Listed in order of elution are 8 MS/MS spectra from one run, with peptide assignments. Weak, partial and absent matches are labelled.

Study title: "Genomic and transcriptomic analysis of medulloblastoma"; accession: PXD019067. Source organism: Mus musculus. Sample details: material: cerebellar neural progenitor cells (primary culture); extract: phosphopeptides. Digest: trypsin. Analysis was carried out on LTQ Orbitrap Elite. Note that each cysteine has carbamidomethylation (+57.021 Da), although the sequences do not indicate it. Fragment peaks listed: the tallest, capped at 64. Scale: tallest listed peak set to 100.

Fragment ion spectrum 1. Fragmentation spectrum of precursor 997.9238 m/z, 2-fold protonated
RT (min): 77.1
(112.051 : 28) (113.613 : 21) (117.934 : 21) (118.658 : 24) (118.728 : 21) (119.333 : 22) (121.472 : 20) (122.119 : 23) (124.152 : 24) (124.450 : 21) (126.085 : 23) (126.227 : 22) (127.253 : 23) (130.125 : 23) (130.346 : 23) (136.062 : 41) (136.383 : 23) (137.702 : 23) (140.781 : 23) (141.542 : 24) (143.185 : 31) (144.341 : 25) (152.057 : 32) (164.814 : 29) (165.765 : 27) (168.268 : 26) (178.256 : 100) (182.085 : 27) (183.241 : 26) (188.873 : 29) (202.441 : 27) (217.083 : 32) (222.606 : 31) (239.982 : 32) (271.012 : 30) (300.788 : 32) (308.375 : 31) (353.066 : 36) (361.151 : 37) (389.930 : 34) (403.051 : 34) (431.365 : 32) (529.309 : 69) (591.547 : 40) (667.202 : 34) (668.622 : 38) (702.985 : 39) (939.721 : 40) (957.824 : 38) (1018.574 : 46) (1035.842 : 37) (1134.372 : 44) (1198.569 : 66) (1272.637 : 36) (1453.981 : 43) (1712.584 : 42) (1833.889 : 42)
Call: SENVEGT(+79.97)PAEDGAEPGSLR
Confidence: 35%
Close rivals: S(+79.97)ENVEGTPAEDGAEPGSLR (confidence 20%)
Fragment matches under the best match: {"b2": 217.083, "y5": 529.309, "y12": 1198.569}

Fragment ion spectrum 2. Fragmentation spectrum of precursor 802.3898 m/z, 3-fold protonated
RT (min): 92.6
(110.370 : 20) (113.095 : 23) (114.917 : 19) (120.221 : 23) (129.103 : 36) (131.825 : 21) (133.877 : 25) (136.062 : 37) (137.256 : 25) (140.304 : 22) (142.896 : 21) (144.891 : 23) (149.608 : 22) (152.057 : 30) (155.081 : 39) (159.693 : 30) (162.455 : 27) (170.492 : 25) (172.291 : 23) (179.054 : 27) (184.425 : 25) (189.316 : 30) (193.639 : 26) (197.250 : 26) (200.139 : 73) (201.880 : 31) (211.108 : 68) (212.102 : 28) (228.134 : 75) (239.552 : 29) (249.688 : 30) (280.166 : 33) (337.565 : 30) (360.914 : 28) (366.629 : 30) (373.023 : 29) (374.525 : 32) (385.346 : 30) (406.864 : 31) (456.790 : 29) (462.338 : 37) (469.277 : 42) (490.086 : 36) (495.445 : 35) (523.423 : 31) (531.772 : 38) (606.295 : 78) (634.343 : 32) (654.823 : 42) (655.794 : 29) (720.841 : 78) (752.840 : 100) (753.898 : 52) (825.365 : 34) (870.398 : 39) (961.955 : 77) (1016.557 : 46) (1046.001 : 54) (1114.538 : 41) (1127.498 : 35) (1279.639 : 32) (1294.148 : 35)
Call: NLSPAPASSSQGPPPQGPVS(+79.97)PGPAK
Confidence: 90%
Close rivals: none found
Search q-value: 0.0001
Protein's organism: Mus musculus
Fragment matches: {"y1-H2O": 129.103, "a2": 200.139, "b2-NH3": 211.108, "b2": 228.134, "y5": 469.277, "y12++": 606.295, "y14-H3PO4++": 634.343, "y13++": 654.823, "y20++": 961.955, "y11-H3PO4": 1016.557, "y22++": 1046.001, "y11": 1114.538}

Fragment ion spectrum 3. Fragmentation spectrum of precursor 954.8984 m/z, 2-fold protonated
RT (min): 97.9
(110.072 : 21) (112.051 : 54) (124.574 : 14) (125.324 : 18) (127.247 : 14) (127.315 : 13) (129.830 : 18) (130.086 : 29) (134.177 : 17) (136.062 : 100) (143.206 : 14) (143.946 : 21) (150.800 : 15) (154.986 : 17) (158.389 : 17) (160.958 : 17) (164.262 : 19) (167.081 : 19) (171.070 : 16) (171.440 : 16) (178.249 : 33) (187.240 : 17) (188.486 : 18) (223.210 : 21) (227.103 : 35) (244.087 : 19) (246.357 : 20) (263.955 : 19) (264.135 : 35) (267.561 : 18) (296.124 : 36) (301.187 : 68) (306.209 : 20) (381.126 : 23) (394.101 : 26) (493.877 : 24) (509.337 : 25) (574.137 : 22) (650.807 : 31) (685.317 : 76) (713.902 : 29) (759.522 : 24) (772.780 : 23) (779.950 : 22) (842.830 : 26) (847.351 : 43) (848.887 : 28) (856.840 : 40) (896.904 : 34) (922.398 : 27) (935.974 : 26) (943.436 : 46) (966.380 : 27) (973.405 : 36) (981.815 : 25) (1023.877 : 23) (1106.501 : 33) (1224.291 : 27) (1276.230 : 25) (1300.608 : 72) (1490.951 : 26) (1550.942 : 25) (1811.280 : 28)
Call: NTPES(+79.97)PPYSSGSYDSIK
Confidence: 90%
Close rivals: none found
Protein's organism: Mus musculus
Fragment matches: {"y1-NH3": 130.086, "b3-NH3": 296.124, "int PES(+79.97)": 394.101, "y12++": 650.807, "y13-H3PO4++": 685.317, "y15++": 847.351, "y16-H3PO4++": 848.887, "y9": 943.436, "y10": 1106.501, "y12": 1300.608}

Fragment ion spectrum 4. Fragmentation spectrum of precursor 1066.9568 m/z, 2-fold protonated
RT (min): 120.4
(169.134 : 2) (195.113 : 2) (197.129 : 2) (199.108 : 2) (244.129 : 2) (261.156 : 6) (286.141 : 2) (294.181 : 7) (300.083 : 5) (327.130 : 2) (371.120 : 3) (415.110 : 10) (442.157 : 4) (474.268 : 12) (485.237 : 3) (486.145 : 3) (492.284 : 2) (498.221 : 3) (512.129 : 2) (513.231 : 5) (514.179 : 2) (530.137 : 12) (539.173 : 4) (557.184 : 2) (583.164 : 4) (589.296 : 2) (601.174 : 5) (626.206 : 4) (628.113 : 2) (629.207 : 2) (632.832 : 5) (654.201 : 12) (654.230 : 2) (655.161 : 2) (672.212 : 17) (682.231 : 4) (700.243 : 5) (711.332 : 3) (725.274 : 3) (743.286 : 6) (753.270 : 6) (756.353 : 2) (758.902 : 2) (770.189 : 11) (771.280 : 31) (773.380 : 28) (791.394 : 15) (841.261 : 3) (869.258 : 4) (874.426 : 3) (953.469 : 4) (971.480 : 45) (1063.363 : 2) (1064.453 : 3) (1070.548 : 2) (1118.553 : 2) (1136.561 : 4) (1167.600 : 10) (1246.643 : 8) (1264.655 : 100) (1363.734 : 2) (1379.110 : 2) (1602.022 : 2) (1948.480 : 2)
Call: AADS(+79.97)DDDVPPVPTPSDGGVNK
Confidence: 99%
Close rivals: none found
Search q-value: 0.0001
Protein's organism: Mus musculus
Fragment matches: {"int VP-CO": 169.134, "int PP": 195.113, "int VP": 197.129, "int PT": 199.108, "y2-NH3": 244.129, "y2": 261.156, "int TPS": 286.141, "int VPP": 294.181, "b4-H3PO4": 327.130, "b5-H3PO4": 442.157, "y5": 474.268, "int PPVPT": 492.284, "int PTPSD": 498.221, "int PSDGGV": 513.231, "b6-H3PO4": 557.184, "y6": 589.296, "y13++": 632.832, "b6": 655.161, "b7-H3PO4": 672.212, "y8-NH3": 756.353, "b7": 770.189, "b8-H3PO4": 771.280, "y8": 773.380, "a8": 841.261, "b8": 869.258, "y9": 874.426, "y10-H2O": 953.469, "y10": 971.480, "b10": 1063.363, "b11-H3PO4": 1064.453, "y11": 1070.548, "y12": 1167.600, "y13-H2O": 1246.643, "y13": 1264.655, "y14": 1363.734}

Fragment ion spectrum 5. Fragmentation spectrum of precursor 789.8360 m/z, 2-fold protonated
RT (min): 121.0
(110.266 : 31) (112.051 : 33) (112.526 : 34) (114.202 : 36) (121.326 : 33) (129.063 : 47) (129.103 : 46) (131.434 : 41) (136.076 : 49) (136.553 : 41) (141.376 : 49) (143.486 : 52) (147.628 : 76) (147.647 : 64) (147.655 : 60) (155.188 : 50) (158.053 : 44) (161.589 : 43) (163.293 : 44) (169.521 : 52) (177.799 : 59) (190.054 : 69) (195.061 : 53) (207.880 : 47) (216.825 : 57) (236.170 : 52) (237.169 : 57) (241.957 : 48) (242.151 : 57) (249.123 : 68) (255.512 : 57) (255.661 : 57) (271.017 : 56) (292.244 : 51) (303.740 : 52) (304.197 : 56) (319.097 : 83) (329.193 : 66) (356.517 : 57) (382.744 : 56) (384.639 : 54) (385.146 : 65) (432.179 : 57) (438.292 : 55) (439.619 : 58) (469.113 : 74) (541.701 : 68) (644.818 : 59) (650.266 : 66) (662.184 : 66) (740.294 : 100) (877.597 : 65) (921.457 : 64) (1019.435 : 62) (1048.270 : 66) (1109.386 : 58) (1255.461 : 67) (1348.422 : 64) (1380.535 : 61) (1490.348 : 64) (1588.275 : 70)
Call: (+42.01)-M(+15.99)EIQSGPQPGS(+79.97)PGR
Confidence: 90%
Close rivals: none found
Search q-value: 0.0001
Protein's organism: Mus musculus
Fragment matches: {"b1": 190.054, "b2": 319.097, "y3": 329.193, "b3": 432.179, "y6": 650.266, "y10-H3PO4": 921.457, "y10": 1019.435}

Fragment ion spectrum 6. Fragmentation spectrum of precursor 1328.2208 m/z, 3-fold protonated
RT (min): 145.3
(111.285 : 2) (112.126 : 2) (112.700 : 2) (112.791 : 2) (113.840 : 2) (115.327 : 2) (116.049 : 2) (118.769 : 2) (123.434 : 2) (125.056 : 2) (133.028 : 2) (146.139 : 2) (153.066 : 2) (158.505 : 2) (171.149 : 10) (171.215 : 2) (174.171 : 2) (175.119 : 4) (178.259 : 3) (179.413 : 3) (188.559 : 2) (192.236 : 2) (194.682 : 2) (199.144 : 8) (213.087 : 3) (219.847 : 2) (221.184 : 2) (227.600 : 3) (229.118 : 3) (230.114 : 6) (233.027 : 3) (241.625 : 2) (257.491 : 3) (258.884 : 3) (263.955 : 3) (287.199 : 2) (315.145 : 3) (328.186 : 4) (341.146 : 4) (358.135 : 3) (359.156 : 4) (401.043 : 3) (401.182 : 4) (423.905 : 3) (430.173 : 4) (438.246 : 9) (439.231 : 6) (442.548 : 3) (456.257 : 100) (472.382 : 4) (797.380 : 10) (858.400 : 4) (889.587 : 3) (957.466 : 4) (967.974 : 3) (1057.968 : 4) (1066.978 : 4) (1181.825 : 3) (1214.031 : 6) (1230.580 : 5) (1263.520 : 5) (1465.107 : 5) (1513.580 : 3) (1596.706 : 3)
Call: VVETQWDVSSAAS(+79.97)PESPEECARPEEPAS(+79.97)PEDPPSR
Confidence: 20%
Close rivals: VVETQWDVSSAASPES(+79.97)PEECARPEEPAS(+79.97)PEDPPSR (confidence 15%); VVETQWDVS(+79.97)SAASPESPEECARPEEPAS(+79.97)PEDPPSR (confidence 10%); VVETQWDVSS(+79.97)AASPESPEECARPEEPAS(+79.97)PEDPPSR (confidence 10%)
Fragment matches under the best match: {"a2": 171.149, "y1": 175.119, "b2": 199.144, "int DP": 213.087, "int VE": 229.118, "int TQ": 230.114, "int QW": 315.145, "b3": 328.186, "int ETQ-H2O": 341.146, "int ETQ": 359.156, "int WDV": 401.182, "int QWD": 430.173, "y4-H2O": 438.246, "y4-NH3": 439.231, "y4": 456.257, "y7": 797.380, "b7": 858.400, "b8": 957.466, "y22-NH3++": 1263.520, "y27++": 1513.580}

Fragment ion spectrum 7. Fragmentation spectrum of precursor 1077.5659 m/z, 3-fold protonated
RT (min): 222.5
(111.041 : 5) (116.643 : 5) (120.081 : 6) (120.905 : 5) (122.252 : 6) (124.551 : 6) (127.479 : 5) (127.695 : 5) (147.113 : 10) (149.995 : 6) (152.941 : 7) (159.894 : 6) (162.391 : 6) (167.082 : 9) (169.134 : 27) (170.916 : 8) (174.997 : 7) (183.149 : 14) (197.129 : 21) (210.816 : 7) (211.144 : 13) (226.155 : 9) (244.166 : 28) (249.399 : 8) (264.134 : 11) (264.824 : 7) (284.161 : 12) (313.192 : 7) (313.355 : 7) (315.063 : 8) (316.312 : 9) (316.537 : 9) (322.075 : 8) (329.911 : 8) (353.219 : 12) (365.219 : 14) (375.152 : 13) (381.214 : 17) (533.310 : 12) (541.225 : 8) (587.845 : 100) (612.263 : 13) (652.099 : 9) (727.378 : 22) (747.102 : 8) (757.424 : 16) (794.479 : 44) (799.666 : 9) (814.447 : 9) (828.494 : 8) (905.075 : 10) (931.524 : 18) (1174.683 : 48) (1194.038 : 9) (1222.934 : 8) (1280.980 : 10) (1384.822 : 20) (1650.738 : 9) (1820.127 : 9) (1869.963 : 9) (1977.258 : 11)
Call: SADTPSAPS(+79.97)PPPTPAPVPVPLPPSVPAPVSVPK
Confidence: 30%
Close rivals: SADTPSAPSPPPT(+79.97)PAPVPVPLPPSVPAPVSVPK (confidence 15%); SADTPS(+79.97)APSPPPTPAPVPVPLPPSVPAPVSVPK (confidence 10%)
Fragment matches under the best match: {"y1": 147.113, "y2-H2O": 226.155, "y2": 244.166, "int PSV": 284.161, "int PAPV": 365.219, "b4": 375.152, "int PPSV": 381.214, "b6-H2O": 541.225, "y12++": 587.845, "b7-H2O": 612.263, "y8": 794.479, "y12": 1174.683, "y14": 1384.822, "b17": 1650.738}

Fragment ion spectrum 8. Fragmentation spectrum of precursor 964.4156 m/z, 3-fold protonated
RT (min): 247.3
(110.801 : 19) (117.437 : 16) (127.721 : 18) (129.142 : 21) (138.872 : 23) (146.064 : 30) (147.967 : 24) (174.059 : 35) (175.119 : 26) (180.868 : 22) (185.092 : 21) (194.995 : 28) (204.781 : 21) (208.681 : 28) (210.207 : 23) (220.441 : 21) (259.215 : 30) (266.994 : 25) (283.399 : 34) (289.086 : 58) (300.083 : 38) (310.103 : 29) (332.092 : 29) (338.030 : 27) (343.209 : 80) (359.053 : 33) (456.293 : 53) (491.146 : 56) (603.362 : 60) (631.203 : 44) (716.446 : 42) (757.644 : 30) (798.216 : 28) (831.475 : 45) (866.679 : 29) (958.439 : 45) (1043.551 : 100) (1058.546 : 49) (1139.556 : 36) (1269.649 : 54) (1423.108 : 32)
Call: (+42.01)-MDSDAS(+79.97)LVSSRPSS(+79.97)PEPDDLFLPAR
Confidence: 20%
Close rivals: (+42.01)-MDSDASLVSS(+79.97)RPSS(+79.97)PEPDDLFLPAR (confidence 20%); (+42.01)-MDSDASLVSSRPS(+79.97)S(+79.97)PEPDDLFLPAR (confidence 15%); (+42.01)-MDSDASLVS(+79.97)SRPSS(+79.97)PEPDDLFLPAR (confidence 15%)
Fragment matches under the best match: {"a1": 146.064, "b1": 174.059, "y1": 175.119, "int PS": 185.092, "b2": 289.086, "y3": 343.209, "y4": 456.293, "b4": 491.146, "y5": 603.362, "b6-H3PO4": 631.203, "y6": 716.446, "y7": 831.475, "y9": 1043.551, "y11": 1269.649}